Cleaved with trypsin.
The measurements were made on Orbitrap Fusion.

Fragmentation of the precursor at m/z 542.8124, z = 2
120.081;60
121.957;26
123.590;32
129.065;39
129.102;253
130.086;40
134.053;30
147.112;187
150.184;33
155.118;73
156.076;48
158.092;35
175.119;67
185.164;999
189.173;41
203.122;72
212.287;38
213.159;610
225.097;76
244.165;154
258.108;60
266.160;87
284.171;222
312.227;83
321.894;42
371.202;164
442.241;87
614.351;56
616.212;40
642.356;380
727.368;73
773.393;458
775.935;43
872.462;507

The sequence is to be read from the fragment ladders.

Precursor m/z = 542.8124, charge = 2+, neutral mass = 1083.610 Da.

For the y series, read from the C-terminus and start from water plus a proton (19.018):
y1 147.112: +128.094 = K
y2 284.171: +137.059 = H
y3 371.202: +87.031 = S
y4 442.241: +71.039 = A
y6 642.356: +200.115 = a gap consistent with L/I + S, or T + V
y7 773.393: +131.037 = M
y8 872.462: +99.069 = V
How far from the last y ion to MH+? 212.16 = a gap consistent with L/I + V

b ladder as read from the N-terminus, with a proton (1.007) as the base:
b2 213.159: +212.152 = a gap consistent with L/I + V
b3 312.227: +99.068 = V

Together the steps give [212.152]VM[200.115]ASHK, with each open stretch written as its mass.

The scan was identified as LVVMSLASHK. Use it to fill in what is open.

212.152: LV, 212.152 by calculation
200.115: SL, 200.116 by calculation
Peptide mass: 1083.611 Da (calculated).

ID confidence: 0.99
Ions assigned:
  185.164 a2
  213.159 b2
  872.462 y8
  773.393 y7
  642.356 y6
  129.102 y1-H2O
  284.171 y2
  147.112 y1
  371.202 y3
  266.160 y2-H2O
  442.241 y4
  312.227 b3
  225.097 int(SH)
  130.086 y1-NH3